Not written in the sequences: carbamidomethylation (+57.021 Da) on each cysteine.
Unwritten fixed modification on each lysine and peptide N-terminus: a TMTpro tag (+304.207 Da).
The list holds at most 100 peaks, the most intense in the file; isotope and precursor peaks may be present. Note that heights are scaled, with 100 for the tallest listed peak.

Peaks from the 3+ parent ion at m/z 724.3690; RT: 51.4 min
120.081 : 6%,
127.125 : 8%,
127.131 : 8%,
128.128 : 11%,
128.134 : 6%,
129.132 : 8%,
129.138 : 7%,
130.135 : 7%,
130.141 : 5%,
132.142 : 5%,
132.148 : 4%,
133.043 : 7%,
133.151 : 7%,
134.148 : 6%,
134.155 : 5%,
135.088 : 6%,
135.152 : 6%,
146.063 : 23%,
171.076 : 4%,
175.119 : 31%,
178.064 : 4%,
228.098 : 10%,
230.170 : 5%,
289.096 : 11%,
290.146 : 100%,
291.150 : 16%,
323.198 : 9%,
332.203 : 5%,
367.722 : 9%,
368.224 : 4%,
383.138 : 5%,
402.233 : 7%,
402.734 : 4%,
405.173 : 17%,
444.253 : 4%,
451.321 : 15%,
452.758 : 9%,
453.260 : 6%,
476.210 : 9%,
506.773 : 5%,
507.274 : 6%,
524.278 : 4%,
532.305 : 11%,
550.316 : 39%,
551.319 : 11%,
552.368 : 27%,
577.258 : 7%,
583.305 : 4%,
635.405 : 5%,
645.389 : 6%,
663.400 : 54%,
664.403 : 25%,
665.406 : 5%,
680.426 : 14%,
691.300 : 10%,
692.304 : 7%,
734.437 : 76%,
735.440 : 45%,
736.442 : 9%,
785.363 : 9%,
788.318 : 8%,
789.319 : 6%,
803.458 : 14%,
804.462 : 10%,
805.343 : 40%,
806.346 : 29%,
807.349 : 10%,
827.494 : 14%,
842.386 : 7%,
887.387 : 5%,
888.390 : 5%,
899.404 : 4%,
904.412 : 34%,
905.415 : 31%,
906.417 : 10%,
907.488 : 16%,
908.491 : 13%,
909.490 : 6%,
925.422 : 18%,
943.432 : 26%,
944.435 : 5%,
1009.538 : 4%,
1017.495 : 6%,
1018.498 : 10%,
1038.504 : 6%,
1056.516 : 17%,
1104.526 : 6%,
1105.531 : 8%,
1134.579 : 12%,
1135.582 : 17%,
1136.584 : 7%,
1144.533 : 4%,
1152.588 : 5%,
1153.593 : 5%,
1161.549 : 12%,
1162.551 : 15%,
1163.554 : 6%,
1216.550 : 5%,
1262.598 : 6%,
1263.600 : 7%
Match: DYSDGTICQFQTK, very strong, 99%
Calculated mass: 2170.0862 Da
Protein: Golgin subfamily A member 7B (GOLGA7B, Q9D428)
Position in protein: 26-38
Organism: Mus musculus
Measured neutral mass: 2170.085 Da
Order not shown by the fragments: D1-Y2, S3-D4
Ions assigned: 120.081 immonium F, 127.125 reporter, 127.131 reporter, 128.128 reporter, 128.134 reporter, 129.132 reporter, 129.138 reporter, 130.135 reporter, 130.141 reporter, 132.142 reporter, 132.148 reporter, 133.043 immonium C(cam), 133.151 reporter, 134.148 reporter, 134.155 reporter, 135.152 reporter, 332.203 y3-NH3++, 451.321 y1, 552.368 y2, 583.305 b2, 663.400 y3-NH3, 664.403 y3-NH3 isotope, 665.406 y3-NH3 2nd isotope, 680.426 y3, 785.363 b4, 827.494 y4, 842.386 b5, 925.422 b6-H2O, 943.432 b6, 944.435 b6 isotope, 1038.504 b7-H2O, 1056.516 b7, 1216.550 b8

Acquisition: Biological source: Mus musculus. The sample: extract: streptavidin-enriched biotinylated proteins; fraction: fraction 5. The proteins were cleaved with trypsin. These are HCD spectra.